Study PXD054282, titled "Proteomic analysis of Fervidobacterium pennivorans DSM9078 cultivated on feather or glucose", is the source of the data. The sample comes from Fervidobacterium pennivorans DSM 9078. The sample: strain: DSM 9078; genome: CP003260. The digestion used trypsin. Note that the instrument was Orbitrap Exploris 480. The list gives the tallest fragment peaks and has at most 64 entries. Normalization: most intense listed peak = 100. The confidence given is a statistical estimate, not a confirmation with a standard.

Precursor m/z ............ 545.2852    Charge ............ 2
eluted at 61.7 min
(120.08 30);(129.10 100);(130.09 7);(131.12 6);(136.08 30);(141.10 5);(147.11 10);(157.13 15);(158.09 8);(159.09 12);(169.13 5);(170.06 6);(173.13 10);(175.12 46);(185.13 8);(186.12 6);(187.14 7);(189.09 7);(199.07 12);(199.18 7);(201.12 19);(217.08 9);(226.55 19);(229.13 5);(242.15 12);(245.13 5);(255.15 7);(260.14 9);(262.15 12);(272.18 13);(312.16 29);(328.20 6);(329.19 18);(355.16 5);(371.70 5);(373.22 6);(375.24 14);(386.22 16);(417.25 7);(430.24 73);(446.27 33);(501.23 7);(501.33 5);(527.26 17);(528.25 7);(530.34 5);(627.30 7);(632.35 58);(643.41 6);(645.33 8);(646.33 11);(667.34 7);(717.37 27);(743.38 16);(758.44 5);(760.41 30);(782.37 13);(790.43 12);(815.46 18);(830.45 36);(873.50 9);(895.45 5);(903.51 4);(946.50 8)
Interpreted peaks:
ion	m/z
y1	175.12
y2	262.15
y3	375.24
y4	446.27
y5	632.35
y6	760.41
y7	873.50
b2	217.08
y1-17	158.09
y2-17	245.13
y6-17	743.38
y6-18^2	371.70
b2-18	199.07
a2	189.09
imm. W	159.09
Best match: ESLQWALSR (0.99)
PTMs: none; Precursor error: -5.1 ppm; Backbone bonds with an ion: 7 of 8; Protein: Amidophosphoribosyltransferase (purF, H9UES0); Species: Fervidobacterium pennivorans
Looks chimeric with: AAMGDILIER (2+), giving y3 417.25, y5 643.41, y6 758.44, y7 815.46, y8 946.50